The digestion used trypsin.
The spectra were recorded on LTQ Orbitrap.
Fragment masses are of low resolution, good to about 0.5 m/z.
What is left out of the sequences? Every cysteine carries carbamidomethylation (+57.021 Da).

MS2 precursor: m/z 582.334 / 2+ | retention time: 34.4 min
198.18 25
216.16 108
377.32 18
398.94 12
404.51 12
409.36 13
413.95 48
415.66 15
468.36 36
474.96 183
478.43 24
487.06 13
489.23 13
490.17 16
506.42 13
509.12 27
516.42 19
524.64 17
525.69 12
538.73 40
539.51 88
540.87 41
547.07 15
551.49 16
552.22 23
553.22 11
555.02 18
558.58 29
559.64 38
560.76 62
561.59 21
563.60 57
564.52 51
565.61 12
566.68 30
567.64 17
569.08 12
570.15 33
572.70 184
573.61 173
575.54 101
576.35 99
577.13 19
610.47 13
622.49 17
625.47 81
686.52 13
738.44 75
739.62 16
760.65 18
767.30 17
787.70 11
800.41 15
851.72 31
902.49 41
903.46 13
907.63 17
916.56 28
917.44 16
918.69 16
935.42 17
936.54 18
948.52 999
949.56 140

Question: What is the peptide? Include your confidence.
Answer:
* SKPIIFTMAR | near certain, 99%

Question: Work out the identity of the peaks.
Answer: 478.43: y4, 625.47: y5, 738.44: y6, 851.72: y7, 948.52: y8, 474.96: y8^2, 216.16: b2, 539.51: b5, 198.18: b2-H2O, 739.62: y6 isotope, 949.56: y8 isotope

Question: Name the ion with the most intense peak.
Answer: m/z 948.52 is assigned as y8, that is, the last 8 residues (PIIFTMAR), charge 1+.